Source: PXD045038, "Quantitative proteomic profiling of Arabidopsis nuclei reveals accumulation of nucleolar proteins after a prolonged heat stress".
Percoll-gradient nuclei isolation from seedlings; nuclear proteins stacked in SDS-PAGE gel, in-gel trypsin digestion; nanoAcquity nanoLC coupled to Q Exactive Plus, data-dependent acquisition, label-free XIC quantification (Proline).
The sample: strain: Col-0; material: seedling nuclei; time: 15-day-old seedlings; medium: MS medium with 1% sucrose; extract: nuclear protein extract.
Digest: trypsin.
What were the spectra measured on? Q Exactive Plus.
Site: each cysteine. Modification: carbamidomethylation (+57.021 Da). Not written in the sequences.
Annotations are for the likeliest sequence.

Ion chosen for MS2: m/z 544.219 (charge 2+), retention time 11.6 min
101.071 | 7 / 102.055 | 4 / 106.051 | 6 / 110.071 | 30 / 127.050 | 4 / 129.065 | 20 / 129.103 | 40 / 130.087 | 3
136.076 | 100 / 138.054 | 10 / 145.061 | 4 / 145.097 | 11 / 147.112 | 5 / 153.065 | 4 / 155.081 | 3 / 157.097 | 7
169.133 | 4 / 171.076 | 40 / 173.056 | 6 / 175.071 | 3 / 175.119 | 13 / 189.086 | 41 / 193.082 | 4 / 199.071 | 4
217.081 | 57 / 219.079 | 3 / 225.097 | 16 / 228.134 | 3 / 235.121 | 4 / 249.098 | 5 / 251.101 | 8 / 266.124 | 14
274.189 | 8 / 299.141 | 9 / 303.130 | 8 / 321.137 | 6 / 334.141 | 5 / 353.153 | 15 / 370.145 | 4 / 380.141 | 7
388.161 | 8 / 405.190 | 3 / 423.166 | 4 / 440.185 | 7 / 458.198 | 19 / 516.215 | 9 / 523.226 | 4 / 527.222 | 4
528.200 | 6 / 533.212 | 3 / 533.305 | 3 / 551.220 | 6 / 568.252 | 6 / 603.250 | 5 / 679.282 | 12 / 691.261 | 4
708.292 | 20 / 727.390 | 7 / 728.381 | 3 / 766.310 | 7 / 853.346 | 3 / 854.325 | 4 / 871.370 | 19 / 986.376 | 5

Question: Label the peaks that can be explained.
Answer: 106.051 -> y1; 193.082 -> y2; 321.137 -> y3; 458.198 -> y4; 708.292 -> y6; 871.370 -> y7; 986.376 -> y8; 217.081 -> b2; 380.141 -> b3; 175.071 -> y2-H2O; 303.130 -> y3-H2O; 440.185 -> y4-H2O; 527.222 -> y5-H2O; 528.200 -> y5-NH3; 691.261 -> y6-NH3; 853.346 -> y7-H2O; 854.325 -> y7-NH3; 199.071 -> b2-H2O; 189.086 -> a2; 225.097 -> int(SH); 251.101 -> int(YS); 266.124 -> int(HQ); 353.153 -> int(SHQ); 388.161 -> int(YSH); 516.215 -> int(YSHQ); 551.220 -> int(YYSH); 101.071 -> immonium Q; 110.071 -> immonium H; 136.076 -> immonium Y

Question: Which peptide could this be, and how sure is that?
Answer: TDYYSHQSS
Estimated confidence: very strong

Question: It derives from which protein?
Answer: MATH domain-containing protein (At1g58270, A0A654EPE4), residues 379 to 387; the same sequence is also encoded elsewhere (other genes: 1).